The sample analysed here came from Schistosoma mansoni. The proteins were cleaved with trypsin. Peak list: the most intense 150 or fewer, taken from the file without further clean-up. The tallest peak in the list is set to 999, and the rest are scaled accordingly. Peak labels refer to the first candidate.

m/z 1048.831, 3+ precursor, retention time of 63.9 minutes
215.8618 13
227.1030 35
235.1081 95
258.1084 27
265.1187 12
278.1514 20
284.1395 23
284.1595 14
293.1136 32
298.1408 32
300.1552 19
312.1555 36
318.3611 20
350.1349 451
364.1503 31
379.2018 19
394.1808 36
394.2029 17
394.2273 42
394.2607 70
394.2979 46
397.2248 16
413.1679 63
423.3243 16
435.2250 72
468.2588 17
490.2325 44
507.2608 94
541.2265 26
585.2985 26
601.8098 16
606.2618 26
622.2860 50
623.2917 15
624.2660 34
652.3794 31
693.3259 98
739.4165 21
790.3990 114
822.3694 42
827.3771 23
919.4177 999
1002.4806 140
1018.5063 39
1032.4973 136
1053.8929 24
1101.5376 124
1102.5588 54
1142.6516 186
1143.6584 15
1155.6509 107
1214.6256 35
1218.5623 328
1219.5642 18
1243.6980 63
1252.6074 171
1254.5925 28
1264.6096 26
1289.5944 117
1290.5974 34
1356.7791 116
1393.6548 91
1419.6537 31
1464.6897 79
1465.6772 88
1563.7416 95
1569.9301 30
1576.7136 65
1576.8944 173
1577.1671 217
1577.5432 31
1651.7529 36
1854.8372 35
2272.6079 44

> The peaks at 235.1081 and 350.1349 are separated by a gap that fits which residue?
The spacing of 115.0268 matches aspartate (D), whose residue mass is 115.0269.

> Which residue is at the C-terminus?
It is lysine (K).

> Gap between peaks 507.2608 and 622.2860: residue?
The spacing of 115.0252 matches aspartate (D), whose residue mass is 115.0269.

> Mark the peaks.
278.1514  y2+
379.2018  y3+
507.2608  y4+
622.2860  y5+
693.3259  y6+
822.3694  y7+
919.4177  y8+
1032.4973  y9+
1218.5623  y11+
1289.5944  y12+
235.1081  b2+
350.1349  b3+
1252.6074  b11+
1464.6897  b13+
1563.7416  b14+
490.2325  y4-NH3+
227.1030  int(PE)
258.1084  int(EAG)
265.1187  int(YE-CO)
284.1395  int(PW)
293.1136  int(YE)
298.1408  int(PEA)
300.1552  int(ADL)
312.1555  int(PDV)
364.1503  int(YEA)
394.1808  int(AHGQ)
397.2248  int(LPW)
413.1679  int(PEAD)
468.2588  int(PWIA)
541.2265  int(PEADQ)
623.2917  y5+ iso1
1219.5642  y11+ iso1
1290.5974  y12+ iso1

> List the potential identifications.
YADLPWIAHGQPDVYEAGELPEADQTMK - firm